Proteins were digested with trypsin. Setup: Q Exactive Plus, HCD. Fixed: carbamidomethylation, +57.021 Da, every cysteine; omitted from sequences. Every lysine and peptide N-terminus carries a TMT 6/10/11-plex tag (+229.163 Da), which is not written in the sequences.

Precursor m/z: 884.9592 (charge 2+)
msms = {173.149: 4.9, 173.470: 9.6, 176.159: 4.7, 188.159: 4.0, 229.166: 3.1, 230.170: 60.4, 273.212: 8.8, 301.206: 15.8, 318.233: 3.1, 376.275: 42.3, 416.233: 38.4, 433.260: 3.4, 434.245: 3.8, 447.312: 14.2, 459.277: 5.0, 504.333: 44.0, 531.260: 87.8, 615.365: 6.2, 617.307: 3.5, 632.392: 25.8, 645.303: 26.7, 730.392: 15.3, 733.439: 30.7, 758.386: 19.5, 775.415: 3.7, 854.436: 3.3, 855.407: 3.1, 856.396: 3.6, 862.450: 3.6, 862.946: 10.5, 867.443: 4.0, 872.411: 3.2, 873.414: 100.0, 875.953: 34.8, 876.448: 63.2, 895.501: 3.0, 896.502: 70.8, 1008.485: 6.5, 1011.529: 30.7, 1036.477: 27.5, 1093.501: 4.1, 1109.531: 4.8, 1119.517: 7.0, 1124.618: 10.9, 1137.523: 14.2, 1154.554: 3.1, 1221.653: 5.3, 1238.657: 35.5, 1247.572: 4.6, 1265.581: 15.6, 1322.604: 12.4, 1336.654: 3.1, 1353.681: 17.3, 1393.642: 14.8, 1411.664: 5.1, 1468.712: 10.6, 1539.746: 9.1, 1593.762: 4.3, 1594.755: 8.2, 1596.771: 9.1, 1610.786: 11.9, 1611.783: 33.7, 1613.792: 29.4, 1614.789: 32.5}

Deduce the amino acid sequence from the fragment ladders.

The neutral mass is 1767.904 Da for the 2+ precursor at m/z 884.9592.

y ladder, starting at 19.018 for water plus a proton, read from the C-terminus:
y1 376.275: +357.257 = K(+229.16)
y2 447.312: +71.037 = A
y3 504.333: +57.021 = G
y4 632.392: +128.059 = Q
y5 733.439: +101.047 = T
y6 896.502: +163.063 = Y
y7 1011.529: +115.027 = D
y8 1124.618: +113.089 = L/I
y9 1238.657: +114.039 = N
y10 1353.681: +115.024 = D
y11 1468.712: +115.031 = D
From the final y ion to the full peptide (MH+): 300.20 = A with the terminal +229.16

Stepping through the b ions from the N-terminus, beginning from a proton (1.007):
b1 301.206: +300.199 = A with the terminal +229.16
b2 416.233: +115.027 = D
b3 531.260: +115.027 = D
b4 645.303: +114.043 = N
b5 758.386: +113.083 = L/I
b6 873.414: +115.028 = D
b7 1036.477: +163.063 = Y
b8 1137.523: +101.046 = T
b9 1265.581: +128.058 = Q
b10 1322.604: +57.023 = G
b11 1393.642: +71.038 = A
End of the b ladder to MH+ - H2O: 357.26 = K(+229.16)

The assignment is ADDNLDYTQGAK, and calculation gives its mass as 1767.904 Da. The mass differences alone cannot distinguish L from I.

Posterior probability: 99%
Fragment matches:
230.170 → whole tag
273.212 → a1
301.206 → b1
376.275 → y1
416.233 → b2
447.312 → y2
504.333 → y3
531.260 → b3
615.365 → y4-NH3
617.307 → a4
632.392 → y4
645.303 → b4
730.392 → a5
733.439 → y5
758.386 → b5
855.407 → b6-H2O
873.414 → b6
875.953 → precursor-H2O(2+)
876.448 → precursor-NH3(2+)
896.502 → y6
1008.485 → a7
1011.529 → y7
1036.477 → b7
1109.531 → a8
1119.517 → b8-H2O
1124.618 → y8
1137.523 → b8
1238.657 → y9
1247.572 → b9-H2O
1265.581 → b9
1322.604 → b10
1336.654 → y10-NH3
1353.681 → y10
1393.642 → b11
1468.712 → y11